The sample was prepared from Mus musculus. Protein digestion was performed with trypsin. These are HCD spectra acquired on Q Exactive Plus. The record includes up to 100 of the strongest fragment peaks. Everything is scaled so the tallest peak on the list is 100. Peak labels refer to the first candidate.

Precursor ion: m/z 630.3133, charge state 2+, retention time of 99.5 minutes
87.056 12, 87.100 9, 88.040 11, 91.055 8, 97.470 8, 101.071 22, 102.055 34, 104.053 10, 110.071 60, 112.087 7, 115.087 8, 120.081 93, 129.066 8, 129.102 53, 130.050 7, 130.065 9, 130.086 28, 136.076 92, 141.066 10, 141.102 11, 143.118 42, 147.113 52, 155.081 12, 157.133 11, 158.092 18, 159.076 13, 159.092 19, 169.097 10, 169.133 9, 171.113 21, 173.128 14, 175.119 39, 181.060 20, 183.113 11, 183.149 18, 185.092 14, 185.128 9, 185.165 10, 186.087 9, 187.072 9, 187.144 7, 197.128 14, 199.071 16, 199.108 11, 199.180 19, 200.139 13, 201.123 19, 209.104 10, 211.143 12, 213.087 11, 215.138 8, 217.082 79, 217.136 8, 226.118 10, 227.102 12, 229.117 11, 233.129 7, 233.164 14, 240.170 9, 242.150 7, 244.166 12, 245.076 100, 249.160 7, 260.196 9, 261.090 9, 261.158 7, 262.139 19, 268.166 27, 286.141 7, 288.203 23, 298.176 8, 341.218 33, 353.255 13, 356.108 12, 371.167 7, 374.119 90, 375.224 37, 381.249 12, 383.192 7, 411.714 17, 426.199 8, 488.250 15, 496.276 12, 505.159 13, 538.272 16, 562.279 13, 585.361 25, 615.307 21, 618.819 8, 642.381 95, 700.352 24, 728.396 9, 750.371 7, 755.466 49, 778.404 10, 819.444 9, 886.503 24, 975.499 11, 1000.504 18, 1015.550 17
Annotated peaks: y1 at 147.113, y2 at 262.139, y3 at 375.224, y5 at 585.361, y6 at 642.381, y7 at 755.466, y8 at 886.503, y9 at 1015.550, b2 at 245.076, b3 at 374.119, b4 at 505.159, y1-H2O at 129.102, y1-NH3 at 130.086, b3-H2O at 356.108, a1 at 88.040, a2 at 217.082, internal IGP at 268.166, internal IGPI at 381.249, imm. E at 102.055, imm. M at 104.053
Putative IDs:
- DEEMIGPILDK 99%
Chemical formula: C54H90N12O20S
Monoisotopic mass: 1258.6115 Da
Mass error: +0.4 ppm
Share of listed intensity explained: 39%
Cleavages seen: 8 of 10
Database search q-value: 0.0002
Protein: Obg-like ATPase 1 (Ola1, Q9CZ30)
Protein's organism: Mus musculus
Measured neutral mass: 1258.612 Da